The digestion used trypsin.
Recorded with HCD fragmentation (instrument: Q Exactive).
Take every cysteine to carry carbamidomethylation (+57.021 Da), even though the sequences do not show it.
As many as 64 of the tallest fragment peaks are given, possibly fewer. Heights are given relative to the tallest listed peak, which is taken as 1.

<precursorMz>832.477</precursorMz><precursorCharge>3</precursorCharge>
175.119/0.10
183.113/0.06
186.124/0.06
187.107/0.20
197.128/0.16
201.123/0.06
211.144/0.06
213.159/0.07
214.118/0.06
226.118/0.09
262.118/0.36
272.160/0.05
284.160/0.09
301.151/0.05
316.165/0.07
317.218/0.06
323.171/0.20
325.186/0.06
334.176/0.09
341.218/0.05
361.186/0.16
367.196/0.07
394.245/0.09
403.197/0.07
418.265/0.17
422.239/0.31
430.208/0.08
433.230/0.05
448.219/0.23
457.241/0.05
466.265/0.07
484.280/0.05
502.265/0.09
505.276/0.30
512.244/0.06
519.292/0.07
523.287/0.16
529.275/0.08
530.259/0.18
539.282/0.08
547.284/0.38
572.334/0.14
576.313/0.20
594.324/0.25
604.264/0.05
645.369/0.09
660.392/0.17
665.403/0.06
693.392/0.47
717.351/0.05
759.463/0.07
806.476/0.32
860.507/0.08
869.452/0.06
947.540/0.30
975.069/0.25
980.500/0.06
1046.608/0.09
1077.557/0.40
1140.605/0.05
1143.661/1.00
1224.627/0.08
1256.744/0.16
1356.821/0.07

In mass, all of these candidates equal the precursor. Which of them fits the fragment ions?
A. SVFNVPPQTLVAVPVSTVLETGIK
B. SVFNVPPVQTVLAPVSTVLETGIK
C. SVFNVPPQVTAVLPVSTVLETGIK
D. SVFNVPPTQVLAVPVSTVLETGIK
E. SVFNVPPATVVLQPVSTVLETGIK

Choice C, SVFNVPPQVTAVLPVSTVLETGIK. Per candidate, the matched b and y ions number 15 for A, 14 for B, 17 for C, 14 for D and 14 for E.

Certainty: 99%
Explained peaks: 186.124 internal NV-CO; 187.107 b2; 197.128 internal VP; 201.123 y4-NH3^2+; 211.144 internal LP; 213.159 internal VL; 214.118 internal NV; 226.118 internal PQ; 262.118 internal FN; 272.160 internal VTA; 284.160 internal PVS; 316.165 b3-H2O; 317.218 y3; 323.171 internal PPQ; 325.186 internal PQV; 334.176 b3; 361.186 internal VFN; 418.265 y4; 422.239 internal VPPQ; 430.208 b4-H2O; 448.219 b4; 484.280 internal PVSTV; 519.292 a5; 523.287 internal PPQVT; 529.275 b5-H2O; 530.259 b5-NH3; 547.284 b5; 572.334 y11^2+; 594.324 internal PPQVTA; 660.392 y6; 759.463 y7; 860.507 y8; 869.452 b8; 947.540 y9; 975.069 y19^2+; 1046.608 y10; 1140.605 b11; 1143.661 y11; 1256.744 y12